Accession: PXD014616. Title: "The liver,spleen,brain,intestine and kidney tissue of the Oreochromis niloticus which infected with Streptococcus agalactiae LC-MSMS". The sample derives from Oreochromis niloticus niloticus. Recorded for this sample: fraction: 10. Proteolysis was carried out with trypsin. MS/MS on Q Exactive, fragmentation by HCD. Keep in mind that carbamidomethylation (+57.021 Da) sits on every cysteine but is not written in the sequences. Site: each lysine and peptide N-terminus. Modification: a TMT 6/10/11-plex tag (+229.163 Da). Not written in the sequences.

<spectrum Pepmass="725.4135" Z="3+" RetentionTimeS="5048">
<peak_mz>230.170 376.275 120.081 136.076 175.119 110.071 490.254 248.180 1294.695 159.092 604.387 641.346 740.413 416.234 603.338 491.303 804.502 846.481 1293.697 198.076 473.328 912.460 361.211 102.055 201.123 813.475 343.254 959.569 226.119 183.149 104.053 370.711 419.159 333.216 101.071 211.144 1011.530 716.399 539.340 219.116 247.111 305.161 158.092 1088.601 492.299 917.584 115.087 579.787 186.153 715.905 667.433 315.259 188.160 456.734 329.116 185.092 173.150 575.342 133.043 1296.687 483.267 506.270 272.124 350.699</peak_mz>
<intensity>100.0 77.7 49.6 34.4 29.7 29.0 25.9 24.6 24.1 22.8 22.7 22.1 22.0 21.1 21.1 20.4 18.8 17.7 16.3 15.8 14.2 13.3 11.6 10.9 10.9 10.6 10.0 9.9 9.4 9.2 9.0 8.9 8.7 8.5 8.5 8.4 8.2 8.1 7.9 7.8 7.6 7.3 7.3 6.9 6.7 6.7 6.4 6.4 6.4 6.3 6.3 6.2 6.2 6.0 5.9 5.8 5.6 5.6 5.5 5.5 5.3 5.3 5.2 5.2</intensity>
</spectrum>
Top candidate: ADPQVN(deam)GVM(ox)VLSLLDK, 0.95
Molecular formula: C90[13C]8H166N20[15N]2O30S | Calculated mass: 2173.2070 Da | Bond coverage: 10 of 15 | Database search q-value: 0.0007 | Source protein: Caveolae associated protein 1b (CAVIN1, A0A669CGB3) | Protein's organism: Oreochromis niloticus | Stretches of unproven order: A1-D2, P3-Q4, N6-G7, M9-V10, S12-L13
What each peak is:
immonium Q: 101.071
immonium M: 104.053
cleaved tag: 230.170
VN(deam)G internal: 272.124
y1: 376.275
b2: 416.234
N(deam)GVM(ox) internal: 419.159
y2: 491.303
y3: 604.387
b4: 641.346
b5: 740.413
y5: 804.502
b7: 912.460
y6: 917.584
b8: 1011.530